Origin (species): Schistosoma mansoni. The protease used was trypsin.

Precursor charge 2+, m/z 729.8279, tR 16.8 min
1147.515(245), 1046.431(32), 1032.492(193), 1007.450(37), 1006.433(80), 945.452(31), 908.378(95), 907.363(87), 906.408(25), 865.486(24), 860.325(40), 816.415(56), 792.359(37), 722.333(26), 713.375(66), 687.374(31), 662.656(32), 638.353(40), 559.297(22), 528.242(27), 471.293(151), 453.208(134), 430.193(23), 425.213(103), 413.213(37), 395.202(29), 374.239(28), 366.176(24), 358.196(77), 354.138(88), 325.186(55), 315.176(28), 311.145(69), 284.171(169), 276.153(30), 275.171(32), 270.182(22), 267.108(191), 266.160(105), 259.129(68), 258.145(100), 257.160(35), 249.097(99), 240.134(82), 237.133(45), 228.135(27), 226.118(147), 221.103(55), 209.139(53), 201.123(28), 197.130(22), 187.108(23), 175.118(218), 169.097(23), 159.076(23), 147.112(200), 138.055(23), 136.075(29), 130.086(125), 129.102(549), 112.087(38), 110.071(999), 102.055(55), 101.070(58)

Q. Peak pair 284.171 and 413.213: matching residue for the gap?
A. A residue mass of 129.043, that of glutamate (E), matches the observed gap of 129.042.

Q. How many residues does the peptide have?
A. The peptide is 12 residues long.

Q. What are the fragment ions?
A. 147.112 -> y1 +K, 284.171 -> y2 +H, 413.213 -> y3 +E, 528.242 -> y4 +D, 792.359 -> y6 +TY, 907.363 -> y7 +D, 1006.433 -> y8 +V, 187.108 -> b2 +VS, 453.208 -> b4 +EH, 1046.431 -> b9, 129.102 -> y1-H2O, 130.086 -> y1-NH3, 266.160 -> y2-H2O, 395.202 -> y3-H2O, 169.097 -> b2-H2O, 425.213 -> a4, 354.138 -> int SEH, 366.176 -> int EHV, 102.055 -> imm(E), 110.071 -> imm(H), 136.075 -> imm(Y)

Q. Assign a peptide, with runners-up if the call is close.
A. VSEHVDTYDEHK
Probability correct: 99%
Close rivals: n/a

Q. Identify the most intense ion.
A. The peak at m/z 110.071 is imm(H): the immonium ion of histidine.